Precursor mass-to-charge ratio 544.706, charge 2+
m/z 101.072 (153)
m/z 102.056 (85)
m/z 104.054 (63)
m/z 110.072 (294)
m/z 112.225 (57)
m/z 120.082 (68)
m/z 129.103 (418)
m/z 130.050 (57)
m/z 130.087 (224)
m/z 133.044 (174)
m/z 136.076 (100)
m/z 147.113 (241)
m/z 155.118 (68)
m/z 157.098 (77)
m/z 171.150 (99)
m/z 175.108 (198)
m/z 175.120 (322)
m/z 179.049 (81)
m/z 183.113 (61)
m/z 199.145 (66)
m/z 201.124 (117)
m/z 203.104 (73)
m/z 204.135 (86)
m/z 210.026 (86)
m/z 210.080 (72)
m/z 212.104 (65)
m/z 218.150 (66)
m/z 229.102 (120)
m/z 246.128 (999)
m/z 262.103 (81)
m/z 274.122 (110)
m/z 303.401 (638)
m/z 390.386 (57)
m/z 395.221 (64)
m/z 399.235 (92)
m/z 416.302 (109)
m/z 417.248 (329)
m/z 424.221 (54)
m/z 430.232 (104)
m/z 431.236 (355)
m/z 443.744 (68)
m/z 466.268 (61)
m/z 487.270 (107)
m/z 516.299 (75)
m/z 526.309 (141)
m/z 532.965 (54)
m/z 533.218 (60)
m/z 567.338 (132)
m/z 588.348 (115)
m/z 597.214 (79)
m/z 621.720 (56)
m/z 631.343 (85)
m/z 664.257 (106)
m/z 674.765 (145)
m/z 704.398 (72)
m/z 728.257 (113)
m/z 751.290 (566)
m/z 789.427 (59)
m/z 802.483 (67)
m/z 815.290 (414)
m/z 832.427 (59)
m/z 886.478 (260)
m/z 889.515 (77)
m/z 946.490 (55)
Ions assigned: 175.120: y1; 597.214: y4; 728.257: y5; 815.290: y6; 274.122: b2; 533.218: y4-CH4SO; 664.257: y5-CH4SO; 751.290: y6-CH4SO; 133.044: a1; 246.128: a2; 104.054: imm(M)
Peptide matches:
1. C(cam)ISMC(cam)M(ox)DR (confidence 95%)
Bonds covered: 4 of 7
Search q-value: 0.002
Protein: Mitochondrial import inner membrane translocase subunit (Dmel\CG34132, Q0E8V7)
Measured neutral mass: 1087.397 Da
Stretches of unproven order: C1-I2, C5-D7

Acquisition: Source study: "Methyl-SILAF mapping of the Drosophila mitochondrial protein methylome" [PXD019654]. The sample material stems from Drosophila melanogaster. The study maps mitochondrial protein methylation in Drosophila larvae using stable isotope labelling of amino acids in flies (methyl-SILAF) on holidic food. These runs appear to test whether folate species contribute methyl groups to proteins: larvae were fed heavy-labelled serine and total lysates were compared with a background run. The digestion used trypsin. Fragmentation was done with HCD.